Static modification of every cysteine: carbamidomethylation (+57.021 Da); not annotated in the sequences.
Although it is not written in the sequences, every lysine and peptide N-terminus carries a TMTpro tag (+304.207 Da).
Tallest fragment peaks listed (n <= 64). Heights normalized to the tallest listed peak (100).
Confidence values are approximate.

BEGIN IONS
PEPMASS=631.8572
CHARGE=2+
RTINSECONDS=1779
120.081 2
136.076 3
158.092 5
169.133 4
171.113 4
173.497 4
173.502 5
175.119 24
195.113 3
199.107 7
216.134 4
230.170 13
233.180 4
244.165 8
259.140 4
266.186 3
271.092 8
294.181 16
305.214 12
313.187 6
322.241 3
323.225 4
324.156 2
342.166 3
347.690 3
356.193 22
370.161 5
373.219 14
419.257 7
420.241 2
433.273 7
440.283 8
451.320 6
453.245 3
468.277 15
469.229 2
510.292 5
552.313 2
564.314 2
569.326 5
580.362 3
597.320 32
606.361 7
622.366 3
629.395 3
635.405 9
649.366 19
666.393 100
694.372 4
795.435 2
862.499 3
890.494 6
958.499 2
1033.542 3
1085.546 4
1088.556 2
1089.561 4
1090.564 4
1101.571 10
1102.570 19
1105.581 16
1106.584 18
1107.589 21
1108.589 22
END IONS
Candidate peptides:
1. YEPPVPTR, almost certain
Modifications: only the fixed ones
Calculated mass: 1261.6991 Da
Intensity explained: 54%
Backbone bonds with an ion: 5 of 7
From protein: 26S proteasome regulatory subunit 4 (Psmc1, P62193)
Position in protein: 25-32
Organism: Rattus norvegicus
Neutral mass: 1261.700 Da
Stretches of unproven order: P4-V5, P6-T7
Labelled peaks: 136.076 (imm Y); 158.092 (y1-NH3); 171.113 (internal PT-CO); 175.119 (y1); 195.113 (internal PP); 199.107 (internal PT); 259.140 (y2-NH3); 294.181 (internal PPV); 305.214 (cleaved tag); 324.156 (internal EPP); 356.193 (y3-NH3); 373.219 (y3); 440.283 (a1); 468.277 (b1); 552.313 (y5-NH3); 569.326 (a2); 597.320 (b2); 649.366 (y6-NH3); 666.393 (y6); 694.372 (b3); 795.435 (y7); 862.499 (a5); 890.494 (b5)

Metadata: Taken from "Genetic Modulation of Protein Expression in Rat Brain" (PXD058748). The sample was prepared from Rattus norvegicus. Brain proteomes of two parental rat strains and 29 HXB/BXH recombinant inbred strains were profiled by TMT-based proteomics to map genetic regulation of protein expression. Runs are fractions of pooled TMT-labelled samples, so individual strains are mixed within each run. Sample conditions: material: whole brain. The protease used was trypsin. The instrument in this experiment was Orbitrap Fusion; ions were fragmented by HCD.